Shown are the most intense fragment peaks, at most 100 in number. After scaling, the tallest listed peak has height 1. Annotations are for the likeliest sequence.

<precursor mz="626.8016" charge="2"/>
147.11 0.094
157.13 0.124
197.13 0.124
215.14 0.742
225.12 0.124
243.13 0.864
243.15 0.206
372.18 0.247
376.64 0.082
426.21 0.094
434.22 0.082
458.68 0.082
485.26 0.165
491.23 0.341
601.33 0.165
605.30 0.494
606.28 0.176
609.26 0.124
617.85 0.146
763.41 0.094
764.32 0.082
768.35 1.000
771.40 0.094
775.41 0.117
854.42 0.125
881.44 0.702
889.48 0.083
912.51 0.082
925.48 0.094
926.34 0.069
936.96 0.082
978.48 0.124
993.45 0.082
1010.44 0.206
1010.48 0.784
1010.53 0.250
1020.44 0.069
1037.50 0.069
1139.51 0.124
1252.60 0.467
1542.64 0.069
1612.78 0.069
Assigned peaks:
434.22: y3 +C(+57.02)VR
491.23: y4 +G
768.35: y6 +YN
881.44: y7 +L
1010.48: y8 +E
1139.51: y9 +E
243.13: b2 +LE
372.18: b3 +E
485.26: b4 +L
993.45: y8-NH3
225.12: b2-H2O
215.14: a2
1252.60: precursor
Proposed peptide: LEELYNGC(+57.02)VR
Probability: 0.99
PTMs: carbamidomethylation on C8
Elemental formula: C53H85N15O18S
Monoisotopic mass: 1251.5918 Da
Share of listed intensity explained: 61%
Cleavages seen: 6 of 9
Source protein: Uncharacterized protein (T265_03526, A0A074ZVL8)
Position in protein: 116-125
Species: Opisthorchis viverrini
Neutral mass: 1251.589 Da
Residues the ladder does not order: Y5-N6, C8-R10

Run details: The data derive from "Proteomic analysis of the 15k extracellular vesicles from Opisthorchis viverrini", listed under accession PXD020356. This sample is of Opisthorchis viverrini origin. Conditions of this sample: material: extracellular vesicles pelleting at 15,000 g (microvesicles); extract: EV cargo (luminal) proteins. The peptides result from digestion with trypsin. The mass spectrometer used for acquisition was TripleTOF 6600.